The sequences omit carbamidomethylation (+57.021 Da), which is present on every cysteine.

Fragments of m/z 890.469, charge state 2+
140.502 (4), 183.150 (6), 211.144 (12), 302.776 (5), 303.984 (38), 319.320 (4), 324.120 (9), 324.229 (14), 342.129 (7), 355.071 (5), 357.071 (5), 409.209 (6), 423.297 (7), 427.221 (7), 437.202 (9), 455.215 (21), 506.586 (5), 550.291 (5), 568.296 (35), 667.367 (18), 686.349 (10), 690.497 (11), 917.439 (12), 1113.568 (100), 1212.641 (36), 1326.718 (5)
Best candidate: EDPLIVPVPASENPFR
ID confidence: 90%
Other contenders: none
Formula: C81H126N20O25; Monoisotopic mass: 1778.9203 Da; Intensity explained: 75%; Bond coverage: 5 of 15; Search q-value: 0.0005; Species: Danio rerio; Neutral mass: 1778.923 Da; Order not fixed by the main ion series: E1-P3, P7-V8, P9-R16
Fragment assignments:
917.44 y8
1113.57 y10
1212.64 y11
342.13 b3
455.22 b4
568.30 b5
667.37 b6
324.12 b3-H2O
437.20 b4-H2O
550.29 b5-H2O
427.22 a4
183.15 internal-PL-CO
211.14 internal-PL
324.23 internal-PLI
423.30 internal-PLIV

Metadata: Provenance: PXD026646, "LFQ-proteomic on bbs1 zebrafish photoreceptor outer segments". Species of origin: Danio rerio. The sample: material: photoreceptor outer segments (retina); genotype: bbs1 knockout; time: adult, 5 months; extract: sucrose gradient enriched outer segments. Digestion: trypsin. Fragment spectra were generated by HCD and measured on Q Exactive HF.